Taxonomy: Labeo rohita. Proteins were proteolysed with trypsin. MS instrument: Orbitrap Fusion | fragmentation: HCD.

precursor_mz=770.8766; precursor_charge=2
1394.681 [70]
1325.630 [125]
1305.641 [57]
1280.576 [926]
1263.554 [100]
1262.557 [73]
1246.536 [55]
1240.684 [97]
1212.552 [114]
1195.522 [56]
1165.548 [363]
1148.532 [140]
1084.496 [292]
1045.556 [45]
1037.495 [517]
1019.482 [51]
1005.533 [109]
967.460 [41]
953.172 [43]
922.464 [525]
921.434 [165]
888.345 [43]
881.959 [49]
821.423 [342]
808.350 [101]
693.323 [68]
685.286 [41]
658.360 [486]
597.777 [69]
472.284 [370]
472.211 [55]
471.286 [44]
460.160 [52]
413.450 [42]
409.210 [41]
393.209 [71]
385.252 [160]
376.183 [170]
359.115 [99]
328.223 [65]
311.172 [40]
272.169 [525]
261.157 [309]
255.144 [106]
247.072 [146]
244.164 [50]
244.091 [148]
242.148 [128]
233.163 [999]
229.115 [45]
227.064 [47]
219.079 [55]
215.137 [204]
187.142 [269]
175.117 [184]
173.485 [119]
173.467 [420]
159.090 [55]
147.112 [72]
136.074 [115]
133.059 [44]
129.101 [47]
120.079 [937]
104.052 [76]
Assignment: FLDQDTYWSLPR (high)
Modified residues: none
Molecular formula: C72H101N17O21
Monoisotopic mass: 1539.7358 Da
Precursor error: +1.9 ppm
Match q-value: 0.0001
Neutral mass: 1539.739 Da
Stretches of unproven order: F1-L2
Identified fragments: 120.08: F immonium | 136.07: Y immonium | 159.09: W immonium | 175.12: y1 | 229.12: internal-LD | 233.16: a2 | 244.09: internal-DQ | 255.14: y2-17 | 261.16: b2 | 272.17: y2 | 359.12: internal-DQD | 376.18: b3 | 385.25: y3 | 460.16: internal-DQDT | 472.28: y4 | 658.36: y5 | 821.42: y6 | 922.46: y7 | 1019.48: y8-18 | 1037.50: y8 | 1148.53: y9-17 | 1165.55: y9 | 1262.56: y10-18 | 1263.55: y10-17 | 1280.58: y10